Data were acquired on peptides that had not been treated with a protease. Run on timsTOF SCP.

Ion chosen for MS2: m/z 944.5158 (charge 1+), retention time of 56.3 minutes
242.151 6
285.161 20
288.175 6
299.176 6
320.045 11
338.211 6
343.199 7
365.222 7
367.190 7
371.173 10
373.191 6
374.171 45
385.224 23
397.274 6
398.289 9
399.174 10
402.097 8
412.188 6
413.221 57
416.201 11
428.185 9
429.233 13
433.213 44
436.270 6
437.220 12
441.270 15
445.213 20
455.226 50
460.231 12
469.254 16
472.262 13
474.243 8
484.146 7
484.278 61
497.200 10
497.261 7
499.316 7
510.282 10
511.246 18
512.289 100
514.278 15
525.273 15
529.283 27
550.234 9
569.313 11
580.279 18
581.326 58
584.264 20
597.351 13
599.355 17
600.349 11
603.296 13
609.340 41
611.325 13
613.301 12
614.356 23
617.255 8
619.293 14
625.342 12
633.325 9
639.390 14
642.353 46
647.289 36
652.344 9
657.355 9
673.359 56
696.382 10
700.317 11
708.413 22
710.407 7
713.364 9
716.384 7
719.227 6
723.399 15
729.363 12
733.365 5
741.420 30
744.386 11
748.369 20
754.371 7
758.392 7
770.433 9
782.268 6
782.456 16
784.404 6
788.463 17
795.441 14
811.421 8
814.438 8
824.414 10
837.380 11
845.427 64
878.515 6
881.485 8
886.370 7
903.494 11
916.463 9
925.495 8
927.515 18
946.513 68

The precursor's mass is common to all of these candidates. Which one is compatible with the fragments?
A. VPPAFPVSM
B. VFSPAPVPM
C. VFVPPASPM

Answer: A

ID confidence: probable, 90%
Matched peaks: b4 (365.222); y4 (433.213); b5 (512.289); y5 (580.279); b6 (609.340); b7 (708.413); y7 (748.369); b8 (795.441); y8 (845.427)